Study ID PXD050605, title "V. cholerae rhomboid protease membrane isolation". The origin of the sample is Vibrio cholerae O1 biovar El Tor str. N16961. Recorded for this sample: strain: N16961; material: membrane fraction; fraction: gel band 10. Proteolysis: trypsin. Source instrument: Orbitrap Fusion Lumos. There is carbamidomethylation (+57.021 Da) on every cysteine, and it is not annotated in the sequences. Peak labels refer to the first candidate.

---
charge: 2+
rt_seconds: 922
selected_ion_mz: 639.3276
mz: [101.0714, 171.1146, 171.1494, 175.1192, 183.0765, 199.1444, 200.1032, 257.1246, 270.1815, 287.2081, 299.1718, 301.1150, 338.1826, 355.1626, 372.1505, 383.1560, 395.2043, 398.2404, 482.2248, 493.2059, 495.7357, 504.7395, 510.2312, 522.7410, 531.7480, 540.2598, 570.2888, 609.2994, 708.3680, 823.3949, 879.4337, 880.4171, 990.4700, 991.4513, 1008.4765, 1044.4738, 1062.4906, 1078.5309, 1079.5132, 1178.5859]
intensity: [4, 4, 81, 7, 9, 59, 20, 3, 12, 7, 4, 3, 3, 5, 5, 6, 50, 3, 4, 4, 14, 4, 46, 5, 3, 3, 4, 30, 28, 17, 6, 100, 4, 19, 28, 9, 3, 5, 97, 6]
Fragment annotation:
mz,ion
880.4171,y8+
1079.5132,y10+
171.1494,a2+
199.1444,b2+
395.2043,y3+
510.2312,y4+
609.2994,y5+
1008.4765,y9+
708.3680,y6+
200.1032,internal-AQ
991.4513,y9-NH3+
823.3949,y7+
495.7357,y9-H2O++
270.1815,b3+
175.1192,y1+
1178.5859,y11+
372.1505,internal-AQGD
101.0714,Imm-Q
171.1146,internal-VA
493.2059,y4-NH3+
299.1718,internal-VAQ
990.4700,y9-H2O+
570.2888,b6+
504.7395,y9++
1062.4906,y10-NH3+
257.1246,internal-AQG
531.7480,y10-NH3++
301.1150,internal-QGD
338.1826,y2+
398.2404,b4+
540.2598,y10++
Assignment: VVAQGDVVN(deam)GYR, high, 99%
Modifications: deamidation on N9
Calculated mass: 1276.6412 Da
Error: -0.4 ppm
Matched intensity: 93%
Bond coverage: 11 of 11
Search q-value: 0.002
Measured neutral mass: 1276.641 Da